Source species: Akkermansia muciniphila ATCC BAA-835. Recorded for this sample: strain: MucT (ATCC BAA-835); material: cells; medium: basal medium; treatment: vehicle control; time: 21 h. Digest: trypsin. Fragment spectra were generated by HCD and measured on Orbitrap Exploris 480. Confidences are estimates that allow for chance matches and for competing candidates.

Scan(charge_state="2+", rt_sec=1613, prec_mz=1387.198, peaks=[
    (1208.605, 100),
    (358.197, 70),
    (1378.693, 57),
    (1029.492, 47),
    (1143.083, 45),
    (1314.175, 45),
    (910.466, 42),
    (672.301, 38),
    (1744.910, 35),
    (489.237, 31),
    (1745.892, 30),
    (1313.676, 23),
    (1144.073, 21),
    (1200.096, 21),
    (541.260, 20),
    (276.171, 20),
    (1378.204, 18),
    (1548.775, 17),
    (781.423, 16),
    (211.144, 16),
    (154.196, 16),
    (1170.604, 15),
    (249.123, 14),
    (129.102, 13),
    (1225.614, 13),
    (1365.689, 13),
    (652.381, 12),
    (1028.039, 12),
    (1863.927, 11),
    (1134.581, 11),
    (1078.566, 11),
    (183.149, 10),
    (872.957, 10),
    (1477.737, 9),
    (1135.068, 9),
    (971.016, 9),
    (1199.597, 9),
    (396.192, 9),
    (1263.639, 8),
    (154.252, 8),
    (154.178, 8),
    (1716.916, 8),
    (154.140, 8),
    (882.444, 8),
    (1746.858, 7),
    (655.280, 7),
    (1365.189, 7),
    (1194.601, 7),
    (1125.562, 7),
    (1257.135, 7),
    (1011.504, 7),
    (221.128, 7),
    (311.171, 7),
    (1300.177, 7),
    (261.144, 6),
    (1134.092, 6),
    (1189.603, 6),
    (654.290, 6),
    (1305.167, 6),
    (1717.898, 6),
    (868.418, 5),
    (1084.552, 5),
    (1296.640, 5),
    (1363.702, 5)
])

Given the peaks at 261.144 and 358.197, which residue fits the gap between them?
The residue mass of proline (P) is 97.053, which matches the gap of 97.053.

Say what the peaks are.
y2 +LE	261.144
y3 +P	358.197
y4 +M	489.237
y9	1029.492
y11 +PV	1225.614
y12 +A	1296.640
y17	1863.927
y20^2 +KEE	1125.562
y21^2 +K	1189.603
b2 +TF	249.123
b3 +F	396.192
b5 +KK	652.381
b6 +E	781.423
b7 +E	910.466
b11	1363.702
b12 +N	1477.737
b13 +A	1548.775
b15 +PV	1744.910
b15^2	872.957
b17^2 +PV	971.016
b18^2 +N	1028.039
b19^2 +T	1078.566
b20^2 +E	1143.083
b21^2 +M	1208.605
b22^2 +P	1257.135
b23^2 +L	1313.676
b20-NH3^2	1134.581
b21-H2O^2	1199.597
b21-NH3^2	1200.096
b23-NH3^2	1305.167
a2	221.128
a15	1716.916
prec-H2O^2	1378.204
prec-NH3^2	1378.693
internal-PL-CO	183.149
internal-PL	211.144
internal-FK	276.171
internal-PVN	311.171
internal-PVNTE	541.260
internal-PVNTEM	672.301
b23^2 13C	1314.175

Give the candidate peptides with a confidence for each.
TFFKKEEPREANAPVPVNTEMPLE, 0.99

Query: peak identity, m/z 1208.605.
The ion observed at m/z 1208.605 is b21^2. It represents the first 21 residues (TFFKKEEPREANAPVPVNTEM), charge 2+.

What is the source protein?
NADH-quinone oxidoreductase subunit B (nuoB, B2UPT6), residues 170 to 193.

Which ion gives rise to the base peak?
The peak at m/z 1208.605 is b21^2: the first 21 residues (TFFKKEEPREANAPVPVNTEM), charge 2+.

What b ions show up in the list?
b2, b3, b5, b6, b7, b11, b12, b13, b15, b17, b18, b19, b20, b21, b22 and b23.